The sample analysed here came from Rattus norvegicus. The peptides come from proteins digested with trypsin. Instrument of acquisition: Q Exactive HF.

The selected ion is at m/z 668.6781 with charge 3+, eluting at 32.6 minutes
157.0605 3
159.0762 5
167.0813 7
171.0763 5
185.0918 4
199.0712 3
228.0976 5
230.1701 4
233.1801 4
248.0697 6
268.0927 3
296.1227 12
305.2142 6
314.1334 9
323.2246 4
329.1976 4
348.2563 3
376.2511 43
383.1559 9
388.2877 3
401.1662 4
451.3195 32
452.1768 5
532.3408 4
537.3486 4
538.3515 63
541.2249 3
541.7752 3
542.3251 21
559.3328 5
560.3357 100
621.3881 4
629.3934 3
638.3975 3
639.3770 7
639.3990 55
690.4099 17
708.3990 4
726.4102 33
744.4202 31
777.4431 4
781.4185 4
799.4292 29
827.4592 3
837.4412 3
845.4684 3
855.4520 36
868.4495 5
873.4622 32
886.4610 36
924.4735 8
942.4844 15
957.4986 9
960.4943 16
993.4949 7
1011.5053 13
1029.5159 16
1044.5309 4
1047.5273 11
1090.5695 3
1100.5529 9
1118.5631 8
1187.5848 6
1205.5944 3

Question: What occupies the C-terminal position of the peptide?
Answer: Lysine, symbol K.

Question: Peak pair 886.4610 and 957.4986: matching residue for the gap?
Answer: Taking the difference yields 71.0376, in agreement with alanine (A), residue mass 71.0371.

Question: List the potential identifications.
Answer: [TMTpro]-APSPSESSASC[Carbamidomethyl]TSK[TMTpro] (confidence 99%)

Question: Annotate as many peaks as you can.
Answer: SA internal (159.0762); PS-H2O internal (167.0813); PS internal (185.0918); SC[Carbamidomethyl] internal (248.0697); PSE-H2O internal (296.1227); intact tag (305.2142); PSE internal (314.1334); a1 (348.2563); b1 (376.2511); SPSE internal (401.1662); y1 (451.3195); a3 (532.3408); y2 (538.3515); b3-H2O (542.3251); b3 (560.3357); y3-H2O (621.3881); b4-H2O (639.3770); y3 (639.3990); b5-H2O (726.4102); b5 (744.4202); y4-H2O (781.4185); y4 (799.4292); a6 (845.4684); b6-H2O (855.4520); y5-H2O (868.4495); b6 (873.4622); y5 (886.4610); b7-H2O (942.4844); y6 (957.4986); b7 (960.4943); b8-H2O (1029.5159); y7 (1044.5309); b8 (1047.5273); a9 (1090.5695); b9-H2O (1100.5529); b9 (1118.5631); b10-H2O (1187.5848); b10 (1205.5944)

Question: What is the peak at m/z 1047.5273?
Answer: At m/z 1047.5273 the ion is b8, which denotes the first 8 residues (APSPSESS), charge 1+.